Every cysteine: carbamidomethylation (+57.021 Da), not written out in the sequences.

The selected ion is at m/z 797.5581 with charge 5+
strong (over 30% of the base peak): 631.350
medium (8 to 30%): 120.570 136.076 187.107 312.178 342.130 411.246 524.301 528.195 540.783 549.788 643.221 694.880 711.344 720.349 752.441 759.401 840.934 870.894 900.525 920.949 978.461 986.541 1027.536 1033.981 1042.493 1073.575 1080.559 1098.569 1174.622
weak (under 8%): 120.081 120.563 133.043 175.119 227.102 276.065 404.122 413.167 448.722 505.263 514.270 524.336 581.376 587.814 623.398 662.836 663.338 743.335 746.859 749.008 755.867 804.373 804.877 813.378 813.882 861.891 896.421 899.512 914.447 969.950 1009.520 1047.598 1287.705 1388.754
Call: (+42.01)-LHQNLHELAPEDADDCQDCYETLTSSFEVIVHR - 0.75
Neutral mass: 3982.754 Da
Explained peaks:
120.081	immonium F
133.043	immonium C(cam)
136.076	immonium Y
175.119	y_1
227.102	PE internal
276.065	DC internal
312.178	y_2
342.130	PED internal
404.122	DCQ internal
411.246	y_3
413.167	APED internal
448.722	b_7-H2O++
505.263	b_8-H2O++
514.270	b_8++
524.336	y_4
528.195	PEDAD internal
540.783	b_9-H2O++
549.788	b_9++
587.814	y_10++
623.398	y_5
643.221	PEDADD internal
662.836	b_11++
663.338	b_11++ isotope
694.880	y_12++
711.344	b_12-H2O++
720.349	b_12++
746.859	b_13-H2O++
752.441	y_6
755.867	b_13++
759.401	y_13++
804.373	b_14-H2O++
804.877	b_14-H2O++ isotope
813.378	b_14++
813.882	b_14++ isotope
840.934	y_14++
861.891	b_15-H2O++
870.894	b_15++
899.512	y_7
914.447	b_7
920.949	y_15++
969.950	y_16-NH3++
978.461	y_16++
986.541	y_8
1009.520	b_8-H2O
1027.536	b_8
1033.981	y_17-NH3++
1042.493	y_17++
1073.575	y_9
1080.559	b_9-H2O
1098.569	b_9
1174.622	y_10
1287.705	y_11
1388.754	y_12

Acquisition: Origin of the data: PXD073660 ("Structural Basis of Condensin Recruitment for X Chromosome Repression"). organism=Caenorhabditis elegans. Sample details: treatment: BS3 cross-linking; dose: 0.5 mM BS3; extract: in-gel trypsin digest of cross-linked bands. Protease: trypsin. Measured on Orbitrap Ascend.